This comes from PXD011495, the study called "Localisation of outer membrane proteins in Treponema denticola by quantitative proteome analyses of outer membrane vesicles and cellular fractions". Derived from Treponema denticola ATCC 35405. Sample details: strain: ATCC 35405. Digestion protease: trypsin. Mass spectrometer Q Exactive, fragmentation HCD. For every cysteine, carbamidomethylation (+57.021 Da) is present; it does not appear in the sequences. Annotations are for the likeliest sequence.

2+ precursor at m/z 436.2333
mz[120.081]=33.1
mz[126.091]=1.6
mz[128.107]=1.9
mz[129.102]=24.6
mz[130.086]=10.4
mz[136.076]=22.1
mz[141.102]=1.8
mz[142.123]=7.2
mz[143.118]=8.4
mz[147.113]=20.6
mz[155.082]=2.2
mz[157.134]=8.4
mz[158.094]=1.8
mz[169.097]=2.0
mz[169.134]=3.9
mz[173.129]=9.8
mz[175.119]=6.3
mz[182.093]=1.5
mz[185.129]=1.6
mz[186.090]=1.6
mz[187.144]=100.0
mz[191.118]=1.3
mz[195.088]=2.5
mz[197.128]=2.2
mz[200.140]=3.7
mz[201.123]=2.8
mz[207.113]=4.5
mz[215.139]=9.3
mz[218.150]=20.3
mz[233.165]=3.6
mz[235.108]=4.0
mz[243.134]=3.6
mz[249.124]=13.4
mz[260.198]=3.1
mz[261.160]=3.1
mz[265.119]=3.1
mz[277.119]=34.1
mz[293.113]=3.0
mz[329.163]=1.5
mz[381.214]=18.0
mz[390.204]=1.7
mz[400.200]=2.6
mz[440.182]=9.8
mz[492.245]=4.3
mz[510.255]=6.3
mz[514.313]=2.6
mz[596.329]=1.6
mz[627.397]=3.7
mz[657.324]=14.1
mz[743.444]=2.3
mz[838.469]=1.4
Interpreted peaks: y1 +K = 147.113 | y2 +A = 218.150 | y3 +Y = 381.214 | y4 +E = 510.255 | y5 +F = 657.324 | y5 2+ = 329.163 | b2 +TL = 215.139 | y1-H2O = 129.102 | y1-NH3 = 130.086 | y2-H2O = 200.140 | y2-NH3 = 201.123 | y4-H2O = 492.245 | b2-H2O = 197.128 | a2 = 187.144 | internal-YA-CO = 207.113 | internal-LF-CO = 233.165 | internal-YA = 235.108 | internal-FE-CO = 249.124 | internal-LF = 261.160 | internal-EY-CO = 265.119 | internal-FE = 277.119 | internal-EY = 293.113 | internal-LFE = 390.204 | internal-FEY = 440.182 | F immonium = 120.081 | Y immonium = 136.076
Ranking:
#1 TLFEYAK	99%
Modifications: none; Calculated mass: 870.4487 Da; Explained intensity: 82%; Protein: Large ribosomal subunit protein uL10 (rplJ, Q73JJ5); Location: 99-105; Organism: Treponema denticola; Observed mass: 870.452 Da; Stretches of unproven order: T1-L2